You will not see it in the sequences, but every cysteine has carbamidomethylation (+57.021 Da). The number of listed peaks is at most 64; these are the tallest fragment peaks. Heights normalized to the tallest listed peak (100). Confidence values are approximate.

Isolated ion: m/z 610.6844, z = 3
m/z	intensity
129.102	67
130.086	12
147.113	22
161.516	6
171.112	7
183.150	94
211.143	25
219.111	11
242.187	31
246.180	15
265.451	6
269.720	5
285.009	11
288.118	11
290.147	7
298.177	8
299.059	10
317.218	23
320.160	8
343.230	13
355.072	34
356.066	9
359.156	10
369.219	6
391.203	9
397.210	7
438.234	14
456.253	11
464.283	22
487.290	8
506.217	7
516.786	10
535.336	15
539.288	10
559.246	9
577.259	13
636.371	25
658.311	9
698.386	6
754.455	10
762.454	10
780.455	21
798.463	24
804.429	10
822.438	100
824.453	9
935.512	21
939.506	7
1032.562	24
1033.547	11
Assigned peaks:
147.113	y1
246.180	y2
317.218	y3
464.283	y4
636.371	y6
822.438	y8
935.512	y9
1032.562	y10
516.786	y10^2
242.187	b2
343.230	b3
798.463	b8
129.102	y1-18
130.086	y1-17
804.429	y8-18
780.455	b8-18
171.112	int. IG
183.150	int. PI-28
211.143	int. PI
219.111	int. AF
288.118	int. GET
290.147	int. AFA
298.177	int. PIS
320.160	int. TAF
359.156	int. GETA
Assignment: LKTPISGTPIGETAFAVK
Estimated confidence: confident, 99%
Mods: none
Molecular formula: C84H140N20O25
Theoretical neutral mass: 1829.0299 Da
Precursor mass error: +0.8 ppm
Cleavages seen: 10 of 17
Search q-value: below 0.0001

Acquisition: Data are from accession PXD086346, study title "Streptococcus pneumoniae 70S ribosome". Taxonomy: Streptococcus pneumoniae TIGR4. Purified 70S ribosomes were lysed in LDS buffer with nuclease. 20 µg of protein was run partway into a 10% Bis-Tris gel and Coomassie stained. Each lane was cut into three slices and digested with trypsin. LC-MS/MS on a Q Exactive HF. The digesting enzyme was trypsin. The instrument in this experiment was Q Exactive HF.